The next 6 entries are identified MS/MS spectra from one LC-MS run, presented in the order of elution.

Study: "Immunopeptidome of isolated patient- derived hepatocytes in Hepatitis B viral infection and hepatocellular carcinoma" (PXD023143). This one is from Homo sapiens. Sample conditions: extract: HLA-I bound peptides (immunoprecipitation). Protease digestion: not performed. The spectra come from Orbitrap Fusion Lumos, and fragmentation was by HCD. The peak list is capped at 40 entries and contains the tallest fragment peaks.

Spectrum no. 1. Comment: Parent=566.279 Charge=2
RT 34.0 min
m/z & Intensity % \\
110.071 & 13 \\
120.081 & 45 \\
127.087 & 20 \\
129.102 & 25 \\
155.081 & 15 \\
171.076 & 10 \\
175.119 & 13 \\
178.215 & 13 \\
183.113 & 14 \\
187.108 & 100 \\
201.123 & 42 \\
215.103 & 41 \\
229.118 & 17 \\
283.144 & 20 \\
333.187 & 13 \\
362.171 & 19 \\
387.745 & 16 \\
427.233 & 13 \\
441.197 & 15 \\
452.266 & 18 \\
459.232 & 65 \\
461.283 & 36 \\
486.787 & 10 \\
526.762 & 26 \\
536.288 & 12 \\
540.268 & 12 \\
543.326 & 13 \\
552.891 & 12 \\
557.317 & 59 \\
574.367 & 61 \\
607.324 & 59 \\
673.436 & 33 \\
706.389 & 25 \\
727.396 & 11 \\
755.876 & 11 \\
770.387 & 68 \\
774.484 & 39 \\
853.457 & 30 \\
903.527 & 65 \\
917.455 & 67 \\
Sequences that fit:
#1 DVFYANM[Oxidation]KK (99%)
Mods: oxidation on M7; Molecular formula: C51H78N12O15S
Explained peaks:
120.081  F immonium
129.102  y1-H2O
187.108  a2
215.103  b2
362.171  b3
427.233  y7-CH4SO++
459.232  y7++
536.288  y4
543.326  y5-CH4SO
607.324  y5
706.389  y6-CH4SO
770.387  y6
853.457  y7-CH4SO
917.455  y7

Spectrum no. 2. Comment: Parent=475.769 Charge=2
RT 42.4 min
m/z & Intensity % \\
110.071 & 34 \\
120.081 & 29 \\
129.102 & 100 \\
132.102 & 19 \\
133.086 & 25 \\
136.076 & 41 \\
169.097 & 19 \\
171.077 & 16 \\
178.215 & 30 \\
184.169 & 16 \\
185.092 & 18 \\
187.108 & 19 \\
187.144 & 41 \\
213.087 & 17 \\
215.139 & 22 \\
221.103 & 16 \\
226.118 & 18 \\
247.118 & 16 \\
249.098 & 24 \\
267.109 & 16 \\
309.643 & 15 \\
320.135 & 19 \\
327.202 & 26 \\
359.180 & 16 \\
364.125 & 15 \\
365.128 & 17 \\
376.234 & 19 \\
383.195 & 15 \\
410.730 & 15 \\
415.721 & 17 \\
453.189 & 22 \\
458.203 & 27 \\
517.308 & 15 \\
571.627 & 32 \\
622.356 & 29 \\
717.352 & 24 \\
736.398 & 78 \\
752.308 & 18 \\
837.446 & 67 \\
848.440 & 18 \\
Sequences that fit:
#1 LTNFQVTK (90%)
Mods: none; Molecular formula: C43H71N11O13
Explained peaks:
120.081  F immonium
129.102  y1-H2O
187.144  a2
215.139  b2
622.356  y5
736.398  y6
837.446  y7

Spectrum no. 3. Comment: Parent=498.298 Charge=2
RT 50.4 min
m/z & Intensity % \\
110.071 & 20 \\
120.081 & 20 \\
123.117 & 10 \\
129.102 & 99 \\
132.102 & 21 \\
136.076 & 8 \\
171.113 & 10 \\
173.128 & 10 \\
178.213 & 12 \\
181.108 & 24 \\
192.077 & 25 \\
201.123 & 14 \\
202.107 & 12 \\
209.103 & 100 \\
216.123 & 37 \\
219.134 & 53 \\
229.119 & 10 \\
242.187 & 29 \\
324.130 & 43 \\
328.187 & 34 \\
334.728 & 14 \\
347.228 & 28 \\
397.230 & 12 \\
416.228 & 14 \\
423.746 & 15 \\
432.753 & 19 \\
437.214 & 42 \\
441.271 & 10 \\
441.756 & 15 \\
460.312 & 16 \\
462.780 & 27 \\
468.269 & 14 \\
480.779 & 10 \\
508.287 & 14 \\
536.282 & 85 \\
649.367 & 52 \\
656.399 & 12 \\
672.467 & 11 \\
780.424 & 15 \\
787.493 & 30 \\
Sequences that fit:
#1 AHDLVIKSL (99%)
Mods: none; Molecular formula: C45H78N12O13
Explained peaks:
110.071  H immonium
132.102  y1
181.108  a2
201.123  y2-H2O
209.103  b2
219.134  y2
229.119  internal DL
242.187  internal IK
324.130  b3
328.187  internal DLV
347.228  y3
423.746  b8-H2O++
432.753  b8++
437.214  b4
441.271  internal DLVI
460.312  y4
462.780  y8++
508.287  a5
536.282  b5
649.367  b6
672.467  y6
787.493  y7

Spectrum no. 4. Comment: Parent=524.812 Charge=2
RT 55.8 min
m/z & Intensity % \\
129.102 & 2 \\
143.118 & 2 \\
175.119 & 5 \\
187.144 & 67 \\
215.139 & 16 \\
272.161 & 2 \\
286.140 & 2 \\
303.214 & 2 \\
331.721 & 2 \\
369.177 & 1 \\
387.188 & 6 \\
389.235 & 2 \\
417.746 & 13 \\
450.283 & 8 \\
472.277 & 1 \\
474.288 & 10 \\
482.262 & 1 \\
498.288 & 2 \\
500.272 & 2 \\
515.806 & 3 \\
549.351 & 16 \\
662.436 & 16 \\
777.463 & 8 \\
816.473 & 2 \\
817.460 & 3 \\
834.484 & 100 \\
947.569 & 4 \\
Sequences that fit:
#1 TLGDIVFKR (99%)
Mods: none; Molecular formula: C48H81N13O13
Explained peaks:
175.119  y1
187.144  a2
215.139  b2
272.161  b3
286.140  internal LGD
303.214  y2
331.721  y5++
369.177  b4-H2O
387.188  b4
389.235  y6++
417.746  y7++
450.283  y3
472.277  a5
474.288  y8++
482.262  b5-H2O
500.272  b5
515.806  prec-H2O++
549.351  y4
662.436  y5
777.463  y6
816.473  y7-H2O
817.460  y7-NH3
834.484  y7
947.569  y8

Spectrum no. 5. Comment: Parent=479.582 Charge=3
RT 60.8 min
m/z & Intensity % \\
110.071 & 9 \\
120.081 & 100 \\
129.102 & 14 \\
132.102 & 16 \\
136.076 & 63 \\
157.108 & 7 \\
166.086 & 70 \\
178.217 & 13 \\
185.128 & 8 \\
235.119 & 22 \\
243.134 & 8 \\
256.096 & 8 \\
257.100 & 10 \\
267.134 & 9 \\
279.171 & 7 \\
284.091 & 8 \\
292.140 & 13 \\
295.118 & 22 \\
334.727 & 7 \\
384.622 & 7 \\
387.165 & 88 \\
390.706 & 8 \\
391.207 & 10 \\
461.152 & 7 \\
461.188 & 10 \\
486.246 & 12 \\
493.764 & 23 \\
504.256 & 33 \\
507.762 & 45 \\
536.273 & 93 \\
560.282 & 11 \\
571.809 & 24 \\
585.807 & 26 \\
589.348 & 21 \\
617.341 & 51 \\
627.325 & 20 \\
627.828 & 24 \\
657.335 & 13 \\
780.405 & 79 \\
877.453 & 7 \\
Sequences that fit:
#1 RPYSIYPHGVTF (99%)
Mods: none; Molecular formula: C69H97N17O17
Explained peaks:
110.071  H immonium
120.081  F immonium
136.076  Y immonium
166.086  y1
235.119  internal PH
267.134  y2
292.140  internal PHG
390.706  b6++
391.207  internal PHGV
486.246  b4-H2O
504.256  b4
507.762  b8++
536.273  b9++
560.282  y5
585.807  b10++
589.348  a5
617.341  b5
627.325  b11-H2O++
627.828  b11-H2O++ M+1
657.335  y6
780.405  b6
877.453  b7

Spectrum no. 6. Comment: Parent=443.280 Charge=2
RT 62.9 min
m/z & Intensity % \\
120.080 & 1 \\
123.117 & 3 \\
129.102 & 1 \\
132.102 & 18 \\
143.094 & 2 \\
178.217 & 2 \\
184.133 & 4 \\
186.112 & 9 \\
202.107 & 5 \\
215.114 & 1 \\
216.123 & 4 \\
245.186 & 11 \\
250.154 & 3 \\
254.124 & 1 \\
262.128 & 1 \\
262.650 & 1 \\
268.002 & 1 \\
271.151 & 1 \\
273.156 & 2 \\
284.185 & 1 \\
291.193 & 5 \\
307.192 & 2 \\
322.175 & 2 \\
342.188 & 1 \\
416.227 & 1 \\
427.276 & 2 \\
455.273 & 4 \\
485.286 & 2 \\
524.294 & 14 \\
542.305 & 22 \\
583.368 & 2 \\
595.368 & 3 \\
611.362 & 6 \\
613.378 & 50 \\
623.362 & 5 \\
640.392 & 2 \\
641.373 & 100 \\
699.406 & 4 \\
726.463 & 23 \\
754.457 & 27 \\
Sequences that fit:
#1 NRAISVIL (99%)
Mods: none; Molecular formula: C39H72N12O11
Explained peaks:
132.102  y1
245.186  y2
254.124  b2-NH3
262.650  b5-H2O++
271.151  b2
342.188  b3
427.276  a4
455.273  b4
524.294  b5-H2O
542.305  b5
613.378  a6
623.362  b6-H2O
641.373  b6
726.463  a7
754.457  b7